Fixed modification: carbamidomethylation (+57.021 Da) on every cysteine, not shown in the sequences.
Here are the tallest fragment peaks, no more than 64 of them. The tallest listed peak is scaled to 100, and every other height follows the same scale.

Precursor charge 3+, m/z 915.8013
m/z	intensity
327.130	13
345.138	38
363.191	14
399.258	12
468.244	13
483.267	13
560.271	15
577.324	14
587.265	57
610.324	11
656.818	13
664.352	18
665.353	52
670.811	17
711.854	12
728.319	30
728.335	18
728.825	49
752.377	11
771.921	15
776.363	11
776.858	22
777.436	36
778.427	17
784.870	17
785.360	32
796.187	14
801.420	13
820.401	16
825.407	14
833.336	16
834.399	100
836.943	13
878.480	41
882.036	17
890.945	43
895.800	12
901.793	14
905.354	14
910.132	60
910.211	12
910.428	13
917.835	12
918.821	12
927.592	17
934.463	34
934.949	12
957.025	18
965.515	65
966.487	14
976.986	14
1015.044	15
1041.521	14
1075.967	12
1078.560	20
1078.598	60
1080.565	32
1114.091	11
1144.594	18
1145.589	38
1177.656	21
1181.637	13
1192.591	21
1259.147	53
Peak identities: {"b3-H2O": 327.130, "b3": 345.138, "y3": 363.191, "y9^2+": 483.267, "y5": 577.324, "b5": 587.265, "y6": 664.352, "b11^2+": 670.811, "b12^2+": 728.319, "b12^2+ iso1": 728.825, "y14^2+": 771.921, "b13-NH3^2+": 776.363, "y7": 777.436, "b13^2+": 784.870, "b14-H2O^2+": 825.407, "b7": 833.336, "b14^2+": 834.399, "y8": 878.480, "b15^2+": 890.945, "prec-NH3^3+": 910.132, "b16^2+": 934.463, "y17^2+": 957.025, "y9": 965.515, "b18^2+": 1041.521, "y10": 1078.598, "y20^2+": 1144.594, "y11": 1177.656}
Suggested sequence: TQDLEMDLKEHDLVLSTLSTITDK
Assignment confidence: 0.99
Modified residues: none
Chemical formula: C117H197N29O44S
Precursor error: +1.1 ppm
Share of listed intensity explained: 56%

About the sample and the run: Organism: Adineta vaga. Bdelloid rotifer Adineta vaga was exposed to X-ray radiation and its soluble proteome was compared with non-irradiated animals at several times after irradiation. The aim was to find proteins induced by ionizing radiation, such as a horizontally acquired DNA ligase. Experimental condition: material: whole animal soluble protein extract. The protein sample was treated with trypsin for digestion. Spectra were acquired on timsTOF Pro.